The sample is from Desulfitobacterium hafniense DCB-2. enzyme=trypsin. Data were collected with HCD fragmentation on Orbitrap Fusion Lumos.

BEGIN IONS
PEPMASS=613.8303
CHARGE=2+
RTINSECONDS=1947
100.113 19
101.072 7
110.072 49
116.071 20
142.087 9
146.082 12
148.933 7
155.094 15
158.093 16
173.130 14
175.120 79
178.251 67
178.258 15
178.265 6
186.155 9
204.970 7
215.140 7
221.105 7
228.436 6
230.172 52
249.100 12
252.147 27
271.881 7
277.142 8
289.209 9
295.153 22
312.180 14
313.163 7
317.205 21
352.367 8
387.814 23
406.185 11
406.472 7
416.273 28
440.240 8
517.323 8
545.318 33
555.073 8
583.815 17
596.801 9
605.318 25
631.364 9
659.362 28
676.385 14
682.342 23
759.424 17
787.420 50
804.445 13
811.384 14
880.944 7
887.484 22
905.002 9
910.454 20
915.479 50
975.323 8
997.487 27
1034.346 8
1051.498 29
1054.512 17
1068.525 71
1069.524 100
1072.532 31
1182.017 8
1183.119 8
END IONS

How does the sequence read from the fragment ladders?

The precursor m/z of 613.8303 at charge 2+ translates to a neutral mass of 1225.646 Da.

The y series goes from the C-terminus, and its starting value is water plus a proton (19.018):
y1 175.120: +156.102 = R
y2 312.180: +137.060 = H
y3 440.240: +128.060 = Q
y5 682.342: +242.102 = a gap (could be N + Q, in either order)
y6 811.384: +129.042 = E
y7 910.454: +99.070 = V
From the last y ion up to MH+: 316.20 = S with the terminal +229.16

From a start of one proton (1.007), the b ions read from the N-terminal end:
b1 317.205: +316.198 = S with the terminal +229.16
b2 416.273: +99.068 = V
b3 545.318: +129.045 = E
b4 659.362: +114.044 = N
b5 787.420: +128.058 = Q
b6 915.479: +128.059 = Q
Step from the final b ion to the whole peptide (MH+ - H2O): 293.16 = a gap (could be H + R, in either order)

It matches [+229.1629]-SVENQQHR, which is 1225.637 Da by calculation.

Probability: 0.99
Matched peaks: y1+ at 175.120; y2+ at 312.180; y3+ at 440.240; y5+ at 682.342; y6+ at 811.384; y7+ at 910.454; b1+ at 317.205; b2+ at 416.273; b3+ at 545.318; b4+ at 659.362; b5+ at 787.420; b6+ at 915.479; y1-NH3+ at 158.093; y2-NH3+ at 295.153; a1+ at 289.209; a3+ at 517.323; a4+ at 631.364; a5+ at 759.424; a6+ at 887.484; prec-NH3++ at 605.318; Q immonium at 101.072; H immonium at 110.072; whole tag at 230.172